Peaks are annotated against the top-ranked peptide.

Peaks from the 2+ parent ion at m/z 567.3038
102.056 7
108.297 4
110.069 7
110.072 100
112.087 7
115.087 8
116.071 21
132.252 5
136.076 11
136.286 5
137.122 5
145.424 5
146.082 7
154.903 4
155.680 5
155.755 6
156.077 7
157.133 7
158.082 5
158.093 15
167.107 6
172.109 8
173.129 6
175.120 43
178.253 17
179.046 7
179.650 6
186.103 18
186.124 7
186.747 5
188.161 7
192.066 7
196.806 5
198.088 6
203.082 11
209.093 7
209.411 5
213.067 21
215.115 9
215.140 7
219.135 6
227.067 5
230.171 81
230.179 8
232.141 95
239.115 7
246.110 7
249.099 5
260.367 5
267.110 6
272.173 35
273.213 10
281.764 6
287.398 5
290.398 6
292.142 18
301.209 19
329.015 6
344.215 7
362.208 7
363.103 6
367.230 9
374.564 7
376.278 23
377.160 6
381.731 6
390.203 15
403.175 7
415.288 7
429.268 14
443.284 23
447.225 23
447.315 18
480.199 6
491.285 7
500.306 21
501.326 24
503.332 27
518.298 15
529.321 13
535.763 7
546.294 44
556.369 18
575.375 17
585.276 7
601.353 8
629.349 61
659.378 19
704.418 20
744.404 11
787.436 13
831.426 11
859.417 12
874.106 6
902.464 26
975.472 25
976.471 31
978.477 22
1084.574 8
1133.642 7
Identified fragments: 175.12 [y1 +R], 232.14 [y2 +G], 744.40 [y7], 390.20 [b1 +(tmt)-C(cam)], 447.23 [b2 +G], 546.29 [b3 +V], 659.38 [b4 +I], 787.44 [b5 +Q], 902.46 [b6 +D], 158.09 [y1-NH3], 215.12 [y2-NH3], 362.21 [a1], 518.30 [a3], 112.09 [immonium R-NH3], 230.17 [whole tag]
Interpretation: (tmt)-C(cam)GVIQDGR - 99%
Modified residues: a TMT 6/10/11-plex tag on the N-terminus and carbamidomethylation on C1 | Formula: C43[13C]4H81N14[15N]O15S | Intensity explained: 29% | Protein: Delta-aminolevulinic acid dehydratase (Dhaf_3351, B8G2L9) | Location: 129-136 | Specificity: one end was not made by the enzyme | Order not shown by the fragments: none

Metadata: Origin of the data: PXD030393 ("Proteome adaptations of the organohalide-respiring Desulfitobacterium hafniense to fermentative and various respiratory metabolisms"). The specimen is from Desulfitobacterium hafniense DCB-2. Sample conditions: strain: DCB-2; material: cells; extract: OFF-Gel peptide fraction; fraction: 05. Digestion: trypsin. Fragmentation was carried out by HCD, with Orbitrap Fusion Lumos as the instrument.